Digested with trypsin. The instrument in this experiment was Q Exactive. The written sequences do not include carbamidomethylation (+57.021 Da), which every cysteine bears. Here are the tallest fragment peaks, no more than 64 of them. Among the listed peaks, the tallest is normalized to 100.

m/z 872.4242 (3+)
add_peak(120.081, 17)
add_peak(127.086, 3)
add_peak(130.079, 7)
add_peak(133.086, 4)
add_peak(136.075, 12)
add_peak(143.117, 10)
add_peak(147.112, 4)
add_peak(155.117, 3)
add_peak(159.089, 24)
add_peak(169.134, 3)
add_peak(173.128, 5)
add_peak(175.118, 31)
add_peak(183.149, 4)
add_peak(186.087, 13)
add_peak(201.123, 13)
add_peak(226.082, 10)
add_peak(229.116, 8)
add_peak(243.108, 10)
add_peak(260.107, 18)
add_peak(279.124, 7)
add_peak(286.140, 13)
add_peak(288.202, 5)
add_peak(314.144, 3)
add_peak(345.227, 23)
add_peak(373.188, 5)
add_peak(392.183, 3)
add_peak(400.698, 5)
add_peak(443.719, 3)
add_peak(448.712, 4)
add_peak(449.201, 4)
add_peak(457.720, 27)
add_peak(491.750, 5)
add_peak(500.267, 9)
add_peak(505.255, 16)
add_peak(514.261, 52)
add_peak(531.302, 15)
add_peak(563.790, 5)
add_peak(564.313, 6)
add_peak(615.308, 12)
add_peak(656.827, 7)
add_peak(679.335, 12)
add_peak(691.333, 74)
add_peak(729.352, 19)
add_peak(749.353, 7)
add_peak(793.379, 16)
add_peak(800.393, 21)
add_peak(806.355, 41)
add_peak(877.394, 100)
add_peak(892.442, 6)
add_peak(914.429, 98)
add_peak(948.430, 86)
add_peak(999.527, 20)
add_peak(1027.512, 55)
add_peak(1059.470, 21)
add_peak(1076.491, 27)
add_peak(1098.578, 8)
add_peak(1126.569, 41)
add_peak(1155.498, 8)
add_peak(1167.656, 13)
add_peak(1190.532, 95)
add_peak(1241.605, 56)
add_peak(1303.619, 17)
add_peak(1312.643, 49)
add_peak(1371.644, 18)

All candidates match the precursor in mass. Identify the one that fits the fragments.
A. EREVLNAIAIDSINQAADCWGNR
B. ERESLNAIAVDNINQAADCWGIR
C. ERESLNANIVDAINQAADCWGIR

The answer is C, ERESLNANIVDAINQAADCWGIR.

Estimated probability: 0.98
Interpreted peaks: immonium W at 159.089; int. SL-CO at 173.128; y1 at 175.118; int. NA at 186.087; int. SL at 201.123; int. NQ at 243.108; int. VDA at 286.140; y2 at 288.202; int. NQA at 314.144; y3 at 345.227; b7-NH3++ at 392.183; b7++ at 400.698; b8-H2O++ at 448.712; b8-NH3++ at 449.201; b8++ at 457.720; b9-H2O++ at 505.255; b9++ at 514.261; y4 at 531.302; b10++ at 563.790; b5 at 615.308; b12++ at 656.827; y5 at 691.333; b6 at 729.352; b7 at 800.393; y6 at 806.355; y7 at 877.394; b8 at 914.429; y8 at 948.430; b9 at 1027.512; y9-NH3 at 1059.470; y9 at 1076.491; b10 at 1126.569; y10 at 1190.532; b11 at 1241.605; y11 at 1303.619; b12 at 1312.643